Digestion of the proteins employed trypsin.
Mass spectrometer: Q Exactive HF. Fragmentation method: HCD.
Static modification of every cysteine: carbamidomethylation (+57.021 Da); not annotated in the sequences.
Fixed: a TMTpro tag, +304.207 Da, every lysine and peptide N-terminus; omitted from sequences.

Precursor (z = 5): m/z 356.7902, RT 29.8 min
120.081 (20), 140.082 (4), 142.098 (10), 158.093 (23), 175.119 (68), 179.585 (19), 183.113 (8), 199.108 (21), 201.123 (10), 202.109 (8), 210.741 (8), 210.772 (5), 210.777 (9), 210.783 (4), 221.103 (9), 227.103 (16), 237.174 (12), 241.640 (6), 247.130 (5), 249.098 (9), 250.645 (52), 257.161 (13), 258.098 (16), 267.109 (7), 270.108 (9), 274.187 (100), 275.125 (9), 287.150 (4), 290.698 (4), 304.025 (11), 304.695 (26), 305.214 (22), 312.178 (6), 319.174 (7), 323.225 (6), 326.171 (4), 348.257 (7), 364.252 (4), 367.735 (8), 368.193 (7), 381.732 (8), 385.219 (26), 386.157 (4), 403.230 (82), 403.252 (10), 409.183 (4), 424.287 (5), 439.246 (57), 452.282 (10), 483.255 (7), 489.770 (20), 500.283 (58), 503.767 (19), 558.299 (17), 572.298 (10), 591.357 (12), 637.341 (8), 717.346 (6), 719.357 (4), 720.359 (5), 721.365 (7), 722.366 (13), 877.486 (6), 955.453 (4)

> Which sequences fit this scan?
{"FRPGDEHHPEVR": 0.99}

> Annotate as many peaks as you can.
- 175.119: y1
- 274.187: y2
- 403.230: y3
- 500.283: y4
- 250.645: y4++
- 637.341: y5
- 319.174: y5++
- 452.282: b1
- 304.695: b2++
- 381.732: b4++
- 877.486: b5
- 439.246: b5++
- 503.767: b6++
- 572.298: b7++
- 158.093: y1-NH3
- 257.161: y2-NH3
- 385.219: y3-H2O
- 483.255: y4-NH3
- 241.640: y4-H2O++
- 591.357: b2-NH3
- 424.287: a1
- 199.108: PE-CO internal
- 227.103: PE internal
- 247.130: HH-CO internal
- 249.098: EH-H2O internal
- 267.109: EH internal
- 270.108: PGD internal
- 275.125: HH internal
- 326.171: PEV internal
- 120.081: Imm-F
- 305.214: whole tag